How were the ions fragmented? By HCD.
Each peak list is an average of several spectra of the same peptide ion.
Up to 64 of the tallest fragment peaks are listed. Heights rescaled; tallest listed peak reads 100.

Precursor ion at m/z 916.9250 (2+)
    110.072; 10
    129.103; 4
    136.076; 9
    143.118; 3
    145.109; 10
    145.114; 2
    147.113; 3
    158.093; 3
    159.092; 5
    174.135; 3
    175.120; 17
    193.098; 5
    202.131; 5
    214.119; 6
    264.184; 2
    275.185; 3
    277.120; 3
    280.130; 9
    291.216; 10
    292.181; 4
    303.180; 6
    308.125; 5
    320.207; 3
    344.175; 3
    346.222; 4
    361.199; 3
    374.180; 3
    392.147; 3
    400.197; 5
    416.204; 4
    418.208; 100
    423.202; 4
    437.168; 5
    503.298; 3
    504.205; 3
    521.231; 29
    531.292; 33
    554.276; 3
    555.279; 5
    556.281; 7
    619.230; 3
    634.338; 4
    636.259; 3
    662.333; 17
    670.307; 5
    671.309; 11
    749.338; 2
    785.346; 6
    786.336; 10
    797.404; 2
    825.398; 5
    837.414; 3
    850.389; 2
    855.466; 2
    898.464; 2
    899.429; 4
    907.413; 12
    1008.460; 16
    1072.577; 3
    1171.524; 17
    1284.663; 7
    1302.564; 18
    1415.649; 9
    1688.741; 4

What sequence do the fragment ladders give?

The neutral mass is 1831.835 Da for the 2+ precursor at m/z 916.9250.

y series, reading in from the C-terminus, initial value water plus a proton (19.018):
y1 175.120: +156.102 = R
y2 361.199: +186.079 = W
y 521.231: +160.032 = a mass that would fit C + G
y 636.259: +115.028 = D
y 749.338: +113.079 = L/I
y 850.389: +101.051 = T
y 907.413: +57.024 = G
y 1008.460: +101.047 = T
y 1171.524: +163.064 = Y
y 1302.564: +131.040 = M
y 1415.649: +113.085 = L/I
Between the last y ion and the whole peptide (MH+): 417.19 = a mass that would fit S + W, after taking off the terminal +144.10

b ladder, read from the N-terminal end, beginning with a proton (1.007):
b1 202.131: +201.124 = G with the terminal +144.10
b2 303.180: +101.049 = T
b3 418.208: +115.028 = D
b4 531.292: +113.084 = L/I
b5 662.333: +131.041 = M
b6 825.398: +163.065 = Y

What the steps support is [iTRAQ4plex]-GTDLMYTGTLD[160.032]WR; they leave the rest open. Read L as L or I.

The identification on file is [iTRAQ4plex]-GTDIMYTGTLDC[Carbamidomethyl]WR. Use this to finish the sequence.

- C[Carbamidomethyl]: calculated 160.031, observed 160.032
Whole peptide: calculated 1831.835 Da, measured 1831.835.

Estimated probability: 99%
Fragment ions: 175.120 is y(1) | 361.199 is y(2) | 521.231 is y(3) | 636.259 is y(4) | 749.338 is y(5) | 850.389 is y(6) | 907.413 is y(7) | 1008.460 is y(8) | 1171.524 is y(9) | 1302.564 is y(10) | 1415.649 is y(11) | 202.131 is b(1) | 303.180 is b(2) | 418.208 is b(3) | 531.292 is b(4) | 662.333 is b(5) | 825.398 is b(6) | 158.093 is y(1)-NH3 | 344.175 is y(2)-NH3 | 504.205 is y(3)-NH3 | 619.230 is y(4)-NH3 | 400.197 is b(3)-H2O | 174.135 is a(1) | 275.185 is a(2) | 503.298 is a(4) | 634.338 is a(5) | 797.404 is a(6) | 136.076 is imm(Y) | 159.092 is imm(W) | 145.109 is tag ion